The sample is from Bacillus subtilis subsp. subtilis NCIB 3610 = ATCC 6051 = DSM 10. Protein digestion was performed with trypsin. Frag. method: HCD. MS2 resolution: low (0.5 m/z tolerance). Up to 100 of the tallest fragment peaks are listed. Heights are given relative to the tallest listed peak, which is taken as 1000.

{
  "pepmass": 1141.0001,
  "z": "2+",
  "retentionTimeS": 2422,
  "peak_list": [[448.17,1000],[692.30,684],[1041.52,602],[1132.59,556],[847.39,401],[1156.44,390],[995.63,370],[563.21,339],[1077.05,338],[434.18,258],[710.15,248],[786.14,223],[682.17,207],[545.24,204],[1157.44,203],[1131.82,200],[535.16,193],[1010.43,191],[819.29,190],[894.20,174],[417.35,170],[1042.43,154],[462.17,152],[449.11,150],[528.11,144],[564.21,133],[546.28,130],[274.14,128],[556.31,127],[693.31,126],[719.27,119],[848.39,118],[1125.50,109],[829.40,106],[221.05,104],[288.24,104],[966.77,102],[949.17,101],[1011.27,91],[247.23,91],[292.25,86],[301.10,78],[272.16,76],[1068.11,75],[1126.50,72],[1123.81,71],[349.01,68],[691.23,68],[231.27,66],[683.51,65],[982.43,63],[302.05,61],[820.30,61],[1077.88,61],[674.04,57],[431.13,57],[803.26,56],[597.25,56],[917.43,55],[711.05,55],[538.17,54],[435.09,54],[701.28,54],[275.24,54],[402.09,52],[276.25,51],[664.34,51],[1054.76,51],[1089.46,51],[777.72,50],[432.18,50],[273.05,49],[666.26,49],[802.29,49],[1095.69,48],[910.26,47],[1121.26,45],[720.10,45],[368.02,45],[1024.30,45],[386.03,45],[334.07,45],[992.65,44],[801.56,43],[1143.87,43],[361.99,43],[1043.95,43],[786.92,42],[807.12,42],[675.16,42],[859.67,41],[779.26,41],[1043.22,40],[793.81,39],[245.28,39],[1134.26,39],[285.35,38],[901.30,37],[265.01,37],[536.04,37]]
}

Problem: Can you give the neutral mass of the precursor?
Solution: It comes to 2279.986 Da, via (m/z − 1.00728) × 2.

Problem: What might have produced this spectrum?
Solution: KYGLTFHYDDFSDEDC(+57.02)LR
Match confidence: high

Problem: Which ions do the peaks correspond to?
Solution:
* 448.17 = y3+
* 692.30 = y5+
* 1041.52 = y8+
* 847.39 = b7+
* 1156.44 = y9+
* 995.63 = y16++
* 563.21 = y4+
* 1077.05 = y17++
* 434.18 = a4+
* 545.24 = b5-H2O+ or y4-H2O+
* 1157.44 = y9+ iso1
* 1131.82 = precursor-H2O++
* 1010.43 = b8+
* 894.20 = y7+
* 1042.43 = y8+ iso1
* 462.17 = b4+
* 449.11 = y3+ iso1
* 564.21 = y4+ iso1
* 274.14 = b2-H2O+
* 848.39 = b7+ iso1
* 1125.50 = b9+
* 829.40 = b7-H2O+
* 288.24 = y2+
* 966.77 = y15++
* 1011.27 = b8+ iso1
* 292.25 = b2+
* 1126.50 = b9+ iso1
* 982.43 = a8+
* 431.13 = y3-NH3+

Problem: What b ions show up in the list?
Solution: b2, b4, b7, b8 and b9.

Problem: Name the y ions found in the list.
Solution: y2, y3, y4, y5, y7, y8, y9, y15, y16 and y17.